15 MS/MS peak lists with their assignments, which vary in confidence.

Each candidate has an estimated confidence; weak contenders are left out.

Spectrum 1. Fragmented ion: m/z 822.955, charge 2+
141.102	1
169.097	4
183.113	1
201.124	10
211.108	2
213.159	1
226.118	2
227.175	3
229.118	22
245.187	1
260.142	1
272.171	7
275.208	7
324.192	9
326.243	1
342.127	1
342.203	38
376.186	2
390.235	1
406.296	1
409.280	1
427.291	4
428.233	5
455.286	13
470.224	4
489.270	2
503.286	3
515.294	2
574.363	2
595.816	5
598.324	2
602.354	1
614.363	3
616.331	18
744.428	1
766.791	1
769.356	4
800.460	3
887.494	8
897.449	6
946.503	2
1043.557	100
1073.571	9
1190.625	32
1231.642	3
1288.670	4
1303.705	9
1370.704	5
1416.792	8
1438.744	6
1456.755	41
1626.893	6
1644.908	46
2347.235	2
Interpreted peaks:
| m/z | ion |
|---|---|
| 275.21 | y2 +KK |
| 390.24 | y3 +D |
| 616.33 | y5 +PE |
| 744.43 | y6 +K |
| 946.50 | y8 +AM |
| 1043.56 | y9 +P |
| 1190.63 | y10 +F |
| 595.82 | y10++ |
| 1303.71 | y11 +L |
| 1416.79 | y12 +L |
| 229.12 | b2 +EV |
| 342.20 | b3 +L |
| 455.29 | b4 +L |
| 602.35 | b5 +F |
| 515.29 | b9++ |
| 1370.70 | b12 +PED |
| 598.32 | y5-H2O |
| 211.11 | b2-H2O |
| 324.19 | b3-H2O |
| 201.12 | a2 |
| 427.29 | a4 |
| 574.36 | a5 |
| 1644.91 | precursor |
| 141.10 | internal-PA-CO |
| 169.10 | internal-PA |
| 213.16 | internal-VL |
| 227.18 | internal-LL |
| 260.14 | internal-MK |
| 326.24 | internal-VLL |
| 342.13 | internal-PED |
| 428.23 | internal-PAMK |
| 470.22 | internal-KPED |
Top candidate: EVLLFPAMKPEDKK
Match probability: 99%

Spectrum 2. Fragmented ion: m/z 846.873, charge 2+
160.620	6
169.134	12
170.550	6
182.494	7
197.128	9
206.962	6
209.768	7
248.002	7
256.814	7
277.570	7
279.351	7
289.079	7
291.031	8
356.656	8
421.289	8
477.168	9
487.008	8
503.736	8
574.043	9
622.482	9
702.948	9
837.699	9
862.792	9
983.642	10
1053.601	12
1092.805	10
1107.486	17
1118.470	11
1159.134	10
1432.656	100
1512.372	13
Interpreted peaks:
| m/z | ion |
|---|---|
| 1107.49 | y10 |
| 1432.66 | y13 +PVE |
Top candidate: EMPVEGQDQQTDSTK
Match probability: 60%

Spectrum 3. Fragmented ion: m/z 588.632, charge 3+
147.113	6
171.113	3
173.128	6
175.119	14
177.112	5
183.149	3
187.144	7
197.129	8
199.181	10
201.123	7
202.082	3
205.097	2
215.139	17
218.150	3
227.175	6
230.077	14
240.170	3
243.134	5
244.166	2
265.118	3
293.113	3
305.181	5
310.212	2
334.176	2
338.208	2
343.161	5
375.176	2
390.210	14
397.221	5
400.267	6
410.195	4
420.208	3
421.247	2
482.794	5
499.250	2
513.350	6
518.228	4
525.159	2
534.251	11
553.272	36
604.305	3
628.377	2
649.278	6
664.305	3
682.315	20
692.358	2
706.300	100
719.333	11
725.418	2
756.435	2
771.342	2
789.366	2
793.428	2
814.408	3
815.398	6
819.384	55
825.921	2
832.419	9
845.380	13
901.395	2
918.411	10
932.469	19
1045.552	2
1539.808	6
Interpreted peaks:
| m/z | ion |
|---|---|
| 147.11 | y1 +K |
| 218.15 | y2 +A |
| 305.18 | y3 +S |
| 420.21 | y4 +D |
| 534.25 | y5 +N |
| 649.28 | y6 +D |
| 706.30 | y7 +G |
| 819.38 | y8 +L |
| 410.20 | y8++ |
| 932.47 | y9 +L |
| 1045.55 | y10 +L |
| 230.08 | b2 +ND |
| 343.16 | b3 +L |
| 499.25 | b5 +GV |
| 719.33 | b7 +GY |
| 832.42 | b8 +L |
| 201.12 | y2-NH3 |
| 814.41 | b8-H2O |
| 815.40 | b8-NH3 |
| 202.08 | a2 |
| 171.11 | internal-LG |
| 199.18 | internal-LL-CO |
| 227.18 | internal-LL |
| 334.18 | internal-GYL |
Top candidate: NDLGVGYLLLGDNDSAK
Match probability: 99%

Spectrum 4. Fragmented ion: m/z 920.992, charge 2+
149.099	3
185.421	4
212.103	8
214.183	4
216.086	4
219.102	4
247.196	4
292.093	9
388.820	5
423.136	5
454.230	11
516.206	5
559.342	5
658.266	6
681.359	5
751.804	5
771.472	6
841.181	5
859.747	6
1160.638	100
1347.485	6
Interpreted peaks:
| m/z | ion |
|---|---|
| 1160.64 | y10 |
| 212.10 | b2 +NP |
| 681.36 | b6 |
| 454.23 | internal-PNLE |
Top candidate: NPNLEIPNTLQELFAK
Match probability: 60%

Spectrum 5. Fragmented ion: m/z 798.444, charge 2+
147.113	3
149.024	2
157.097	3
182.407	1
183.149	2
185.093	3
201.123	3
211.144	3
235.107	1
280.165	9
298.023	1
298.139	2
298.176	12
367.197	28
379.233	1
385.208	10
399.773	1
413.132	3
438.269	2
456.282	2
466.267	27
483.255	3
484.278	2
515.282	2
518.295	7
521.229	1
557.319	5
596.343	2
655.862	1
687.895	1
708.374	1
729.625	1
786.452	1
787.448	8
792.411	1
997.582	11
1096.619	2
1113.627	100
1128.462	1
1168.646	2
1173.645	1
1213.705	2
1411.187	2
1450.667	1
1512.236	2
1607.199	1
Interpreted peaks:
| m/z | ion |
|---|---|
| 147.11 | y1 +K |
| 1113.63 | y9 |
| 557.32 | y9++ |
| 185.09 | b2 +SP |
| 298.18 | b3 +L |
| 483.26 | b5 +GQ |
| 201.12 | y2-NH3 |
| 280.17 | b3-H2O |
| 157.10 | a2 |
| 183.15 | internal-PL-CO |
| 211.14 | internal-PL |
Top candidate: SPLGQYKLTFDKAK
Match probability: 90%

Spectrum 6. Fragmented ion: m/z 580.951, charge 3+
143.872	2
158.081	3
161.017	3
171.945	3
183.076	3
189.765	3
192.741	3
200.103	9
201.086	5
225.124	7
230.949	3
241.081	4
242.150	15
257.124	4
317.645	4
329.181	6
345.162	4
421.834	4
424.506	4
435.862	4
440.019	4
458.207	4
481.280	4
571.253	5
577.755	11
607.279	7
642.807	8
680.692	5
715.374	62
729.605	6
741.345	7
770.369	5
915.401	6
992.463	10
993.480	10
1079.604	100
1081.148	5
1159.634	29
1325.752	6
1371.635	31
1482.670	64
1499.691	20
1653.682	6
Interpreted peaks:
| m/z | ion |
|---|---|
| 607.28 | y6 |
| 915.40 | y9 +GNH |
| 458.21 | y9++ |
| 642.81 | y12++ +LQQ |
| 1371.64 | y13 +S |
| 1499.69 | y14 +Q |
| 242.15 | b2 +LQ |
| 577.76 | y11-NH3++ |
| 1482.67 | y14-NH3 |
| 741.35 | y14-H2O++ |
| 225.12 | b2-NH3 |
| 329.18 | internal-QSL |
Top candidate: LQQSLQQGNHSSGSNR
Match probability: 90%

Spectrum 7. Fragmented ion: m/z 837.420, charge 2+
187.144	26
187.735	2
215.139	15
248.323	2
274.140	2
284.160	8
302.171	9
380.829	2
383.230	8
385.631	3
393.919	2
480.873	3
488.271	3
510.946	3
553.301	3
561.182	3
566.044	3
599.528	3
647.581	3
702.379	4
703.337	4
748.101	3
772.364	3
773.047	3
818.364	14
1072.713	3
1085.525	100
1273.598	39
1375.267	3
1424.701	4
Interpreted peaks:
| m/z | ion |
|---|---|
| 703.34 | y6 |
| 818.36 | y7 +D |
| 1085.53 | y10 +PAV |
| 1273.60 | y12 +ST |
| 215.14 | b2 +TL |
| 302.17 | b3 +S |
| 488.27 | b5 +VS |
| 284.16 | b3-H2O |
| 383.23 | b4-H2O |
| 187.14 | a2 |
| 274.14 | internal-SVS |
Top candidate: TLSVSTPAVDNNEAQK
Match probability: 90%

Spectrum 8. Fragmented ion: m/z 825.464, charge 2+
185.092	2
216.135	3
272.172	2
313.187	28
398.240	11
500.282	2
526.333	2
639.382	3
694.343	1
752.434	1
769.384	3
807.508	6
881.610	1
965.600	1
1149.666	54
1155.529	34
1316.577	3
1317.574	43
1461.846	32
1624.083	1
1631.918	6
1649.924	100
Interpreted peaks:
| m/z | ion |
|---|---|
| 398.24 | y4 |
| 526.33 | y5 +K |
| 807.51 | y8 +PAL |
| 1149.67 | y12 |
| 639.38 | y13++ +K |
| 1461.85 | y15 +PS |
| 1649.92 | precursor |
| 313.19 | internal-PSK |
Top candidate: TSPSKPSSAPALKPGPK
Match probability: 90%

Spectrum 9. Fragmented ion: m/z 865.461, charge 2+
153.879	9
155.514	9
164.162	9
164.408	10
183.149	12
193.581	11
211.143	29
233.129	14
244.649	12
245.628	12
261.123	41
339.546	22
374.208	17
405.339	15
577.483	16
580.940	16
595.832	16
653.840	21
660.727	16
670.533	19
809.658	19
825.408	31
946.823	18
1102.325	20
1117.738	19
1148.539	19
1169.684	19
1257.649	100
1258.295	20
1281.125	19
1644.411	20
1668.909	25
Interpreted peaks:
| m/z | ion |
|---|---|
| 1257.65 | y11 |
| 261.12 | b2 +YP |
| 374.21 | b3 +L |
| 233.13 | a2 |
Top candidate: YPLVFSQQTVGSYLK
Match probability: 60%

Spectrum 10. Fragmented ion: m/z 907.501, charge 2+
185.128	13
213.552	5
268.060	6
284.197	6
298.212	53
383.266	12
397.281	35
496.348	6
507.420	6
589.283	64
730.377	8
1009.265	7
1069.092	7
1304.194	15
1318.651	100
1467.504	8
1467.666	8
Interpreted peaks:
| m/z | ion |
|---|---|
| 589.28 | y5 |
| 1318.65 | y12 |
| 185.13 | b2 +AL |
| 298.21 | b3 +I |
| 397.28 | b4 +V |
| 496.35 | b5 +V |
Top candidate: ALIVVPYAEGVIPDETK
Match probability: 90%

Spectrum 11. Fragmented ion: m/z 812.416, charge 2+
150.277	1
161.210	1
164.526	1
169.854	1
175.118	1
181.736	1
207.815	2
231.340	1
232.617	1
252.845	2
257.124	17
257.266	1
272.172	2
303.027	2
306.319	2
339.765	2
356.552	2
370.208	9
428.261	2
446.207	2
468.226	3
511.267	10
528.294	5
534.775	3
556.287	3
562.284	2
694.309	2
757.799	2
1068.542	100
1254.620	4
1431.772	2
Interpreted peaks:
| m/z | ion |
|---|---|
| 175.12 | y1 +R |
| 272.17 | y2 +P |
| 428.26 | y4 +GV |
| 1068.54 | y11 |
| 534.78 | y11++ |
| 1254.62 | y12 +W |
| 257.12 | b3 +GAQ |
| 370.21 | b4 +L |
| 556.29 | b5 +W |
| 528.29 | a5 |
Top candidate: GAQLWPQGSAAEGVPR
Match probability: 90%

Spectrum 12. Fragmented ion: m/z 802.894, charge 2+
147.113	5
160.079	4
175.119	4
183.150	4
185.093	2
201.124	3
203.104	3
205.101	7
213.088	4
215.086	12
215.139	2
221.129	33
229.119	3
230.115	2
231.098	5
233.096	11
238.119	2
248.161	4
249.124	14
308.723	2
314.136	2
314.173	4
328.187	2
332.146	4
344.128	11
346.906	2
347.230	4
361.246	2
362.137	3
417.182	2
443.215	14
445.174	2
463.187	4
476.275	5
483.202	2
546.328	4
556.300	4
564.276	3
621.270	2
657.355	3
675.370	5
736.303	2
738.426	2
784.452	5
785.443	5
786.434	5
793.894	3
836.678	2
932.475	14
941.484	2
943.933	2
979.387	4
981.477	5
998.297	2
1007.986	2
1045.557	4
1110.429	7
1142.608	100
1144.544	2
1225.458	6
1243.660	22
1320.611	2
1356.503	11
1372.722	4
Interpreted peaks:
| m/z | ion |
|---|---|
| 147.11 | y1 +K |
| 347.23 | y3 +SI |
| 546.33 | y5 +QA |
| 675.37 | y6 +E |
| 932.48 | y8 +QE |
| 1045.56 | y9 +I |
| 1142.61 | y10 +P |
| 1243.66 | y11 +T |
| 233.10 | b2 +MT |
| 362.14 | b3 +E |
| 463.19 | b4 +T |
| 657.36 | y6-H2O |
| 215.09 | b2-H2O |
| 344.13 | b3-H2O |
| 445.17 | b4-H2O |
| 205.10 | a2 |
| 793.89 | precursor-H2O++ |
| 201.12 | internal-SI |
| 203.10 | internal-TE-CO |
| 213.09 | internal-TE-H2O |
| 231.10 | internal-TE |
| 314.14 | internal-TET-H2O |
| 332.15 | internal-TET |
Top candidate: MTETPIQEEQASIK
Match probability: 99%

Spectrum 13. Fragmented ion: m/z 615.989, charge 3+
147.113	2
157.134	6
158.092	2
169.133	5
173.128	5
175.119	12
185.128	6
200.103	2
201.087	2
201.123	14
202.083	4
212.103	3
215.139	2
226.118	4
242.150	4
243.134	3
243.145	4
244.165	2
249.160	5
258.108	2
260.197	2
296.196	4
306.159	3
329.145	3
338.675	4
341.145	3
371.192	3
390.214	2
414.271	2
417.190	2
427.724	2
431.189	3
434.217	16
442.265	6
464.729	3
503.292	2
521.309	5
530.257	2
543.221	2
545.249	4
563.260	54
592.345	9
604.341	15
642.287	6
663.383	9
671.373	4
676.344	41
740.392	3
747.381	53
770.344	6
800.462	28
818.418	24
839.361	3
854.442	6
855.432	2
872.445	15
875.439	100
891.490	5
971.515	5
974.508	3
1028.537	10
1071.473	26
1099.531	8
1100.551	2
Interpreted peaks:
| m/z | ion |
|---|---|
| 175.12 | y1 +R |
| 306.16 | y2 +M |
| 434.22 | y3 +Q |
| 563.26 | y4 +E |
| 676.34 | y5 +I |
| 338.68 | y5++ |
| 747.38 | y6 +A |
| 818.42 | y7 +A |
| 875.44 | y8 +G |
| 974.51 | y9 +V |
| 201.12 | b2 +LS |
| 442.27 | b4 +LQ |
| 671.37 | b7 +TGA |
| 872.45 | b9 +SN |
| 971.52 | b10 +V |
| 1028.54 | b11 +G |
| 158.09 | y1-NH3 |
| 417.19 | y3-NH3 |
| 545.25 | y4-H2O |
| 296.20 | b3-H2O |
| 740.39 | b8-H2O |
| 854.44 | b9-H2O |
| 173.13 | a2 |
| 414.27 | a4 |
| 157.13 | internal-AI-CO |
| 185.13 | internal-AI |
| 200.10 | internal-GAA |
| 202.08 | internal-SN |
| 215.14 | internal-IE-CO |
| 242.15 | internal-LQ |
| 243.13 | internal-IE |
| 258.11 | internal-EQ |
| 371.19 | internal-IEQ |
Top candidate: LSLQTGASNVGAAIEQMR
Match probability: 99%

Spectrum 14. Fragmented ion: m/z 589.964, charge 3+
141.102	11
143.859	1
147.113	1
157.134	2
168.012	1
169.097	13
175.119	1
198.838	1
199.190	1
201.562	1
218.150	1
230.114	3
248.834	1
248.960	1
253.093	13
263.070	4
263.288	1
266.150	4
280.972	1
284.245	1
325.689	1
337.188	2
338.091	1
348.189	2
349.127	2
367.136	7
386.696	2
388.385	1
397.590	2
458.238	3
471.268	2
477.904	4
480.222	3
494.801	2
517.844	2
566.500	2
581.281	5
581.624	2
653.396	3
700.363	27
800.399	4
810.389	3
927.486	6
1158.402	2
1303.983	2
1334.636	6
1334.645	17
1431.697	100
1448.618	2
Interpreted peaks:
| m/z | ion |
|---|---|
| 175.12 | y1 +R |
| 458.24 | y4 +PGE |
| 810.39 | y8 |
| 1334.65 | y14 |
| 1431.70 | y15 +P |
| 800.40 | y17++ +PA |
| 169.10 | b2 +AP |
| 266.15 | b3 +P |
| 337.19 | b4 +A |
| 141.10 | a2 |
Top candidate: APPAPPAAGEVTGGHPGER
Match probability: 90%

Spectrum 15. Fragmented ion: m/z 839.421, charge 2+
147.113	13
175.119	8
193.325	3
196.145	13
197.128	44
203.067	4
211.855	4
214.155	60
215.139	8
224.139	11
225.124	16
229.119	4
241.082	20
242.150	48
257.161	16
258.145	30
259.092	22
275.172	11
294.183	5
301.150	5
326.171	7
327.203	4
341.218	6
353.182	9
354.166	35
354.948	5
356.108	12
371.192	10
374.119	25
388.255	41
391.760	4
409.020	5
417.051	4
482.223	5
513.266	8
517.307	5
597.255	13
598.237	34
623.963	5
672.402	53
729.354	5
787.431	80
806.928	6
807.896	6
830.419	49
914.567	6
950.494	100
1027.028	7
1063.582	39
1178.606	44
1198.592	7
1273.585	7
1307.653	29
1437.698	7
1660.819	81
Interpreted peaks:
| m/z | ion |
|---|---|
| 147.11 | y1 +K |
| 275.17 | y2 +Q |
| 388.26 | y3 +L |
| 672.40 | y6 +GQV |
| 787.43 | y7 +D |
| 950.49 | y8 +Y |
| 1063.58 | y9 +L |
| 1178.61 | y10 +D |
| 1307.65 | y11 +E |
| 242.15 | b2 +QL |
| 371.19 | b3 +E |
| 257.16 | y2-H2O |
| 258.15 | y2-NH3 |
| 224.14 | b2-H2O |
| 225.12 | b2-NH3 |
| 353.18 | b3-H2O |
| 354.17 | b3-NH3 |
| 482.22 | b4-H2O |
| 597.26 | b5-H2O |
| 598.24 | b5-NH3 |
| 214.16 | a2 |
| 830.42 | precursor-H2O++ |
| 229.12 | internal-DL |
| 241.08 | internal-EE-H2O |
| 259.09 | internal-EE |
| 341.22 | internal-QVL |
| 356.11 | internal-EED-H2O |
| 374.12 | internal-EED |
Top candidate: QLEEDLYDGQVLQK
Match probability: 99%

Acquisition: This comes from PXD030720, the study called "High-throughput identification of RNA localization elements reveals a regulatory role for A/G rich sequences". In terms of species, the sample is from Mus musculus. Digest: trypsin. Spectra from Q Exactive HF. Note that fragments of known charge are reported as if singly charged.